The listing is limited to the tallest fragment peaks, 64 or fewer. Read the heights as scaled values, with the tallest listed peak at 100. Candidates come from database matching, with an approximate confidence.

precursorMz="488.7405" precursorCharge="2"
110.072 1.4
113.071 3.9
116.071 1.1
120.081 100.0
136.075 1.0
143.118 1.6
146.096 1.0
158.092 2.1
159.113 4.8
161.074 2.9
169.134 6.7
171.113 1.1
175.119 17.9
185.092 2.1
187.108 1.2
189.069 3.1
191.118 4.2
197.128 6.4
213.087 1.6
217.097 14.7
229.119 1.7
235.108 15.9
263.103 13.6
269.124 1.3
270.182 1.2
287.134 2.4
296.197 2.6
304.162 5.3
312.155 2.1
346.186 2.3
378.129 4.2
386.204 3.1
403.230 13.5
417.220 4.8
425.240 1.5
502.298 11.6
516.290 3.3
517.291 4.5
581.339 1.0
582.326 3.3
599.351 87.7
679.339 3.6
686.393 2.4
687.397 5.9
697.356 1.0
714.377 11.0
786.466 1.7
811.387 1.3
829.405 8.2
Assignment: FDDPVVER - 99%
Formula: C43H65N11O15 | Error: +0.3 ppm | Share of listed intensity explained: 82%
Annotation:
110.072 1.4 none
113.071 3.9 none
116.071 1.1 none
120.081 100.0 imm(F)
136.075 1.0 none
143.118 1.6 none
146.096 1.0 none
158.092 2.1 y1-NH3
159.113 4.8 none
161.074 2.9 none
169.134 6.7 PV-CO internal
171.113 1.1 none
175.119 17.9 y1
185.092 2.1 DP-CO internal
187.108 1.2 none
189.069 3.1 none
191.118 4.2 none
197.128 6.4 PV internal
213.087 1.6 DP internal
217.097 14.7 none
229.119 1.7 VE internal
235.108 15.9 a2
263.103 13.6 b2
269.124 1.3 none
270.182 1.2 none
287.134 2.4 y2-NH3
296.197 2.6 PVV internal
304.162 5.3 y2
312.155 2.1 DPV internal
346.186 2.3 none
378.129 4.2 b3
386.204 3.1 y3-NH3
403.230 13.5 y3
417.220 4.8 none
425.240 1.5 PVVE internal
502.298 11.6 y4
516.290 3.3 none
517.291 4.5 none
581.339 1.0 y5-H2O
582.326 3.3 y5-NH3
599.351 87.7 y5
679.339 3.6 none
686.393 2.4 none
687.397 5.9 none
697.356 1.0 y6-NH3
714.377 11.0 y6
786.466 1.7 none
811.387 1.3 y7-H2O
829.405 8.2 y7

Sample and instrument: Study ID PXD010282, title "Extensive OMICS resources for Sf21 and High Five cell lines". Organisms in this study: Spodoptera frugiperda and Trichoplusia ni. Recorded for this sample: strain: Sf21; material: cells; extract: tryptic peptides, high pH reversed-phase prefractionated; method: MaxQuant Andromeda peak list, HCD FTMS. Enzymatic digestion was performed using trypsin. Multiply charged fragments may be listed at their singly charged m/z, since the data were charge-deconvoluted.